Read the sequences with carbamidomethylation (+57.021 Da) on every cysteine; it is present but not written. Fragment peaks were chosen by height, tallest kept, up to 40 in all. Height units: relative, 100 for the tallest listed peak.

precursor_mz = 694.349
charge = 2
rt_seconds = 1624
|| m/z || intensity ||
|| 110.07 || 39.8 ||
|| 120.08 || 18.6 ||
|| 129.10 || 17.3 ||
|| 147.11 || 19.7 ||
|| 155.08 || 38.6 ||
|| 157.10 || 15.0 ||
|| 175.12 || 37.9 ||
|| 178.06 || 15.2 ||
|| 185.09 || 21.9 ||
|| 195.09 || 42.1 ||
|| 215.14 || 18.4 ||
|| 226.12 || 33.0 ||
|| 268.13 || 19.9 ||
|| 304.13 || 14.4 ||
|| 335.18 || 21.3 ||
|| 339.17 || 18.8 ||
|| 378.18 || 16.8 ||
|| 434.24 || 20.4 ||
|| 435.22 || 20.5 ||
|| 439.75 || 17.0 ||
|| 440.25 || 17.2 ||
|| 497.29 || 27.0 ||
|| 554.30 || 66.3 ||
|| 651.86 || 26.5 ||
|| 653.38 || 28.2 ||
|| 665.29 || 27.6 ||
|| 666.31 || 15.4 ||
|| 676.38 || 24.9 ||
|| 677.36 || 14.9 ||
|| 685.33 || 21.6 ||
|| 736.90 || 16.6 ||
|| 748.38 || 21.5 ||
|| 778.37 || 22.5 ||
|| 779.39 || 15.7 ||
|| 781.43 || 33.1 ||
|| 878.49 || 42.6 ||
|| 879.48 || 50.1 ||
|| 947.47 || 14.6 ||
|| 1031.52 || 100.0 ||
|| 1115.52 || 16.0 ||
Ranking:
1) SPTAPSVFSPAGNR (90%)
Molecular formula: C60H94N18O20
Monoisotopic mass: 1386.6892 Da
Explained intensity: 27%
Cleavages seen: 4 of 13
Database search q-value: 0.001
Protein: Negative elongation factor complex member A (NELFA, A0AAA9T7L4)
Peak annotations: imm(F) (120.08) | a2 (157.10) | y1 (175.12) | b2 (185.09) | internal-PAG (226.12) | b3-H2O (268.13) | b4-H2O (339.17) | y7 (748.38) | y10 (1031.52)

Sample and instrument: Sample species: Bos taurus. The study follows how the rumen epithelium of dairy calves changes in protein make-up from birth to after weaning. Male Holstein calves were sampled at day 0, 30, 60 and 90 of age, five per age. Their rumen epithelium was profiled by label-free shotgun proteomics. Experimental condition: strain: Holstein; material: rumen epithelium. Digestion protease: trypsin. The instrument in this experiment was Q Exactive HF; ions were fragmented by HCD.